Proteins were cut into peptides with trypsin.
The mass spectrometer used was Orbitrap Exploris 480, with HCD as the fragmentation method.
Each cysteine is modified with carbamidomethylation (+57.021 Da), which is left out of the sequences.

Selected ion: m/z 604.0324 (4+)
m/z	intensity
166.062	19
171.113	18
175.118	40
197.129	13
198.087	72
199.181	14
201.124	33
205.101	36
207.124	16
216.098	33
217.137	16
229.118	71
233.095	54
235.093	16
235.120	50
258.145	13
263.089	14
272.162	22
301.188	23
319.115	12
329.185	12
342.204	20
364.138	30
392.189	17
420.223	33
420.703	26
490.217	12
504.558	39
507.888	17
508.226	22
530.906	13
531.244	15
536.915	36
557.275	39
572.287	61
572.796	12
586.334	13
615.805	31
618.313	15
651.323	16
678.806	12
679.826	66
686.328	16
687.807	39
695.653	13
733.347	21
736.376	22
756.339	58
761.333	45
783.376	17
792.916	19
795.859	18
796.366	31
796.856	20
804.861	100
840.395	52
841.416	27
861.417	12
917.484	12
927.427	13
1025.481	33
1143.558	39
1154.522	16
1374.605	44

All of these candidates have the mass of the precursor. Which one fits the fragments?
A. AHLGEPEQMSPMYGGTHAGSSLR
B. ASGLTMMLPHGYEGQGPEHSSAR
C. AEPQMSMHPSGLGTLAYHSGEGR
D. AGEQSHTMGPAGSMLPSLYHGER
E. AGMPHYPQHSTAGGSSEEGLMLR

Answer: B

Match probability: 0.99
Ion assignments:
- 171.113: GL internal
- 175.118: y1+
- 198.087: b3-H2O+
- 205.101: TM-CO internal
- 207.124: PH-CO internal
- 216.098: b3+
- 233.095: TM internal
- 235.093: MM-CO internal
- 235.120: PH internal
- 258.145: SGL internal
- 263.089: MM internal
- 272.162: GLT internal
- 301.188: a4+
- 329.185: b4+
- 364.138: TMM internal
- 392.189: y7++
- 420.223: y4+
- 420.703: y8++
- 504.558: y14+++
- 536.915: y15+++
- 557.275: y5+
- 678.806: y13-H2O++
- 686.328: y6+
- 687.807: y13++
- 695.653: y19+++
- 733.347: y20+++
- 756.339: y14++
- 783.376: y7+
- 795.859: y15-H2O++
- 796.366: y15-H2O++ M+1
- 804.861: y15++
- 840.395: y8+
- 861.417: y16++
- 1025.481: y10+
- 1154.522: y11+
- 1374.605: y13+